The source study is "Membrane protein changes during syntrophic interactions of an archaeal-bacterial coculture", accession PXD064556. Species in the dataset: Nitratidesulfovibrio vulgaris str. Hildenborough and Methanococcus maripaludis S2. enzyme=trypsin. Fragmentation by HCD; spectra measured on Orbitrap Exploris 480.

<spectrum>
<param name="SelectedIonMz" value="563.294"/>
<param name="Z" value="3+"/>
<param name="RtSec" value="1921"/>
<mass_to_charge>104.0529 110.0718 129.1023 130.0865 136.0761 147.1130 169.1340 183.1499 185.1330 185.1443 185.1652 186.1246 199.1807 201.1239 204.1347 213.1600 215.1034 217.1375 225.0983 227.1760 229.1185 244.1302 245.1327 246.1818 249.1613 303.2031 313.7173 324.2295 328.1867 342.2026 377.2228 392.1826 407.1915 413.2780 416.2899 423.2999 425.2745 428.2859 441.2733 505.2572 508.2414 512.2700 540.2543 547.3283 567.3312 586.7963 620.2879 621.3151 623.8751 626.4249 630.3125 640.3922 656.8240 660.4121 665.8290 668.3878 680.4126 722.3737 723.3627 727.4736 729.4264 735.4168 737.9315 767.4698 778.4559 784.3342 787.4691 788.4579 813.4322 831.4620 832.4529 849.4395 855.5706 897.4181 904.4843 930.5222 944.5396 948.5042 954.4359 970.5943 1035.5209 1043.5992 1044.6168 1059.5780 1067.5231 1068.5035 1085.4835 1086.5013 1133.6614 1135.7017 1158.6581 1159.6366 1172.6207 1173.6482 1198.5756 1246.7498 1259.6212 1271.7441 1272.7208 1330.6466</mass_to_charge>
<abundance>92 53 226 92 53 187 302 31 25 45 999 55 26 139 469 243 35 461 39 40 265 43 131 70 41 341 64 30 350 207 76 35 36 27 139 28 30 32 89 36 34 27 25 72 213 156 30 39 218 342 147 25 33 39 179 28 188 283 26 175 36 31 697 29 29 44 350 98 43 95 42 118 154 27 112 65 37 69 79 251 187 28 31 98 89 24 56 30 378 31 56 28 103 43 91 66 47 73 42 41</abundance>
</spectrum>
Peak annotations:
- 147.1130: y1
- 246.1818: y2
- 377.2228: y3
- 547.3283: y5
- 660.4121: y6
- 904.4843: y8
- 1035.5209: y9
- 586.7963: y10++
- 1259.6212: y11
- 630.3125: y11++
- 1330.6466: y12
- 665.8290: y12++
- 722.3737: y13++
- 245.1327: b2
- 129.1023: y1-H2O
- 130.0865: y1-NH3
- 656.8240: y12-H2O++
- 217.1375: a2
- 104.0529: imm. M
- 110.0718: imm. H
Putative peptide: IMIASHMDEIGLMVK 99%
Calculated mass: 1686.8507 Da
Intensity explained: 23%
Bonds covered: 11 of 14
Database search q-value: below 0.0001
Protein: Endoglucanase (MMP1116, Q6LY75)
Species: Methanococcus maripaludis
Order taken from the database: I1-M2, D8-E9, G11-L12
Likely interfering peptide: IVDLLYDKTPIIVGK (3+, m/z 563.01): y2 204.1347, b2 213.1600, y3 303.2031, b3 328.1867, y4 416.2899, b4 441.2733, y6 626.4249, y7 727.4736, b7 832.4529, y8 855.5706, y9 970.5943, y10 1133.6614, y11 1246.7498